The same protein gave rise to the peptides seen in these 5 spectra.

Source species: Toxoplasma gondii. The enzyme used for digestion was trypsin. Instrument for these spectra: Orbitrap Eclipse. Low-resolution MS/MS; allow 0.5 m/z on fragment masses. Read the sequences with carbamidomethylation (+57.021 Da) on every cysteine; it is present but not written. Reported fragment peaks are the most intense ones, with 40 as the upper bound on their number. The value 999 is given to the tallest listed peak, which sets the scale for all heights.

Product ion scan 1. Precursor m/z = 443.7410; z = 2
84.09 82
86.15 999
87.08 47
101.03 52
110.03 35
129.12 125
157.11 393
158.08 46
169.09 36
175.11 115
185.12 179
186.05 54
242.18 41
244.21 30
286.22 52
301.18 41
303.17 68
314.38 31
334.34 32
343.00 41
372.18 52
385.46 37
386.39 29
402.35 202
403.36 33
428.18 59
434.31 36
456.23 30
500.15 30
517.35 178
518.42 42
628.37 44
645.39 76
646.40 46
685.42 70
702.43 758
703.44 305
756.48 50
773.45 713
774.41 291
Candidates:
#1 IAGQDVQR, probability 99%
Peak assignments:
157.11  a2 or y1-H2O
175.11  y1
185.12  b2
242.18  b3
286.22  y2-NH3
303.17  y2
402.35  y3
403.36  y3 M+1
517.35  y4
518.42  y4 M+1
628.37  y5-NH3
645.39  y5
685.42  y6-NH3
702.43  y6
703.44  y6 M+1
756.48  y7-NH3
773.45  y7
774.41  y7 M+1

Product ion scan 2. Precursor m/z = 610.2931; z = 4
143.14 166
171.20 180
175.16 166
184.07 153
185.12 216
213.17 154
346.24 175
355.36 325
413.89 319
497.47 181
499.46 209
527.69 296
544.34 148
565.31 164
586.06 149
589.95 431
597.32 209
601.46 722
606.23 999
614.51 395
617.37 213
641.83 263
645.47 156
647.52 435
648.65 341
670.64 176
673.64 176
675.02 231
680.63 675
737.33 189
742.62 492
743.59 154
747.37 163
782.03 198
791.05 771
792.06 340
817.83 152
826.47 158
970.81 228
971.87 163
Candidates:
#1 QTGIVVM[Oxidation]LPHGYDGQGPEHSSGR, probability 99%
Peak assignments:
175.16  y1
213.17  b2-NH3
413.89  y8^2+
499.46  b5
527.69  y15^3+
565.31  y16^3+
614.51  y17^3+
645.47  y12^2+
647.52  y18^3+
673.64  y13^2+
680.63  y19^3+
737.33  y21^3+
742.62  y14^2+
782.03  y15-H2O^2+
791.05  y15^2+
826.47  y8
970.81  y18^2+

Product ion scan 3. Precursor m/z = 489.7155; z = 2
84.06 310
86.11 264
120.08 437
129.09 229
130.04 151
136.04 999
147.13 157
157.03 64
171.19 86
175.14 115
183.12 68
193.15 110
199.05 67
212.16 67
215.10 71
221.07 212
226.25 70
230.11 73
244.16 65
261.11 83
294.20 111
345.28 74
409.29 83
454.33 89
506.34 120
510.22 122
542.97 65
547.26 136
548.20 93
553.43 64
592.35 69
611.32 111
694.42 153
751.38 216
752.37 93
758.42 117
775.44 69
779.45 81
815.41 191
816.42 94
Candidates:
#1 YGFTTDM[Oxidation]K, probability 99%
Peak assignments:
120.08  imm(F)
129.09  y1-H2O
147.13  y1
193.15  a2
221.07  b2
294.20  y2
409.29  y3
510.22  y4
611.32  y5
758.42  y6
815.41  y7
816.42  y7 M+1

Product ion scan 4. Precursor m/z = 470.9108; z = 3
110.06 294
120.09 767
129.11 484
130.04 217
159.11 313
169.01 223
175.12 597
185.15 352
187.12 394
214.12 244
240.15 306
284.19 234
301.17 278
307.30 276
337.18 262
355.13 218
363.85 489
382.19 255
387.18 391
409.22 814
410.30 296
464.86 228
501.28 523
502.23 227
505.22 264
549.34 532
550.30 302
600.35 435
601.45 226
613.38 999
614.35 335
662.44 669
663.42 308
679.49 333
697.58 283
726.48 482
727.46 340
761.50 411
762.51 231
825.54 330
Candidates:
#1 EGVNSVVIGM[Oxidation]PHR, probability 99%
Peak assignments:
110.06  imm(H)
159.11  a2
175.12  y1
187.12  b2
307.30  y5^2+
363.85  y6^2+
382.19  b4-H2O
409.22  y3
410.30  y3 M+1
613.38  y5
614.35  y5 M+1
726.48  y6
825.54  y7

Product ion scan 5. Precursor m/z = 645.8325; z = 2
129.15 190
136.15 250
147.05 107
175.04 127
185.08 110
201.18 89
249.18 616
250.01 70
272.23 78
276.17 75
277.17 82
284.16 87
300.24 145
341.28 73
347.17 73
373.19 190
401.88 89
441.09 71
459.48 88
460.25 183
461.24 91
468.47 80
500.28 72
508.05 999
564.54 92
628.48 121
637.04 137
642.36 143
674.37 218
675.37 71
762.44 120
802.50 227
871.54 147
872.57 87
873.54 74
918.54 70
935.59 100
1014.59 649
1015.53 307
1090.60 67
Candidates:
#1 YIPDKTAEPEK, probability 99%
Peak assignments:
129.15  y1-H2O
147.05  y1
249.18  a2
276.17  y2
277.17  b2
373.19  y3
401.88  y7^2+
459.48  y8^2+
508.05  y9^2+
564.54  y10^2+
637.04  precursor-H2O^2+
674.37  y6
675.37  y6 M+1
802.50  y7
918.54  b8
1014.59  y9

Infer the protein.
2-oxoglutarate dehydrogenase, mitochondrial (TGME49_244200, S8F732).

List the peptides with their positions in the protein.
YGFTTDMK (313-320), EGVNSVVIGMPHR (369-381), IAGQDVQR (744-751), QTGIVVMLPHGYDGQGPEHSSGR (844-866), YIPDKTAEPEK (956-966).

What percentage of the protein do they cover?
Coverage: 63 of 1116 residues, 6%.